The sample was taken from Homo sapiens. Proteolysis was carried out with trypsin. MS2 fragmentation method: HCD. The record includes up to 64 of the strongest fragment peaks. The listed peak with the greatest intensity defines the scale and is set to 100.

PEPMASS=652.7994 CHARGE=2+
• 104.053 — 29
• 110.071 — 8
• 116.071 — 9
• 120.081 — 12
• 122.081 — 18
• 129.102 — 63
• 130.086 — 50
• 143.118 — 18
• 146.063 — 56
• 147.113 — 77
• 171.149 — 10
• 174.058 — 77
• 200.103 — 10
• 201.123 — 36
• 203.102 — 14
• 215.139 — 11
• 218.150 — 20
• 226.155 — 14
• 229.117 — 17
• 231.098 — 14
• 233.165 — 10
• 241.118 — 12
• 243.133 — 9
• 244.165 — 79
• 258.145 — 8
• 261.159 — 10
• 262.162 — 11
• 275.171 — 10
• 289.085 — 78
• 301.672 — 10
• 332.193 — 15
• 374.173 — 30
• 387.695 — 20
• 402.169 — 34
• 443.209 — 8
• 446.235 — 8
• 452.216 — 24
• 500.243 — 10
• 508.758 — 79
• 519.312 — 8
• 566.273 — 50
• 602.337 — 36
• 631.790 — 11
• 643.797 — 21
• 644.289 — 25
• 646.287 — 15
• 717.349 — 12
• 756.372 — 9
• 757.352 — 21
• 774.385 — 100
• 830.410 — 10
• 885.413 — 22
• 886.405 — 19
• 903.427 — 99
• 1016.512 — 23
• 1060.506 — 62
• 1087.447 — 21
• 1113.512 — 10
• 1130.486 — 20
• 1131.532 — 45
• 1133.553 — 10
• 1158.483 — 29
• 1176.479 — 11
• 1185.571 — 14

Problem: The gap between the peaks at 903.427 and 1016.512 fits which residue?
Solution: The distance between the peaks is 113.085, which fits the residue mass of leucine or isoleucine (L/I), 113.084.

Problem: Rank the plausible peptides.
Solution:
1. (+42.01)-MDLEGDRNGGAK | near certain

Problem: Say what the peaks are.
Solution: 774.385 [y8], 903.427 [y9], 508.758 [y10²⁺], 289.085 [b2], 147.113 [y1], 174.058 [b1], 129.102 [y1-H2O], 146.063 [a1], 130.086 [y1-NH3], 566.273 [y11²⁺], 1131.532 [y11], 201.123 [y2-NH3], 602.337 [y6], 402.169 [b3], 374.173 [a3], 1158.483 [b11], 104.053 [imm M], 644.289 [prec-NH3²⁺], 452.216 [y9²⁺], 1016.512 [y10], 885.413 [y9-H2O], 643.797 [prec-H2O²⁺], 1087.447 [b10], 757.352 [y8-NH3], 387.695 [y8²⁺], 1130.486 [a11], 218.150 [y2], 886.405 [y9-NH3], 229.117 [int DL], 332.193 [y4], 215.139 [int LE-CO], 500.243 [y10-NH3²⁺], 275.171 [y3], 301.672 [y6²⁺], 756.372 [y8-H2O], 243.133 [int LE], 446.235 [y5], 443.209 [y9-H2O²⁺], 258.145 [y3-NH3]

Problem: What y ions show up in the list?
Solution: y1, y2, y3, y4, y5, y6, y8, y9, y10 and y11.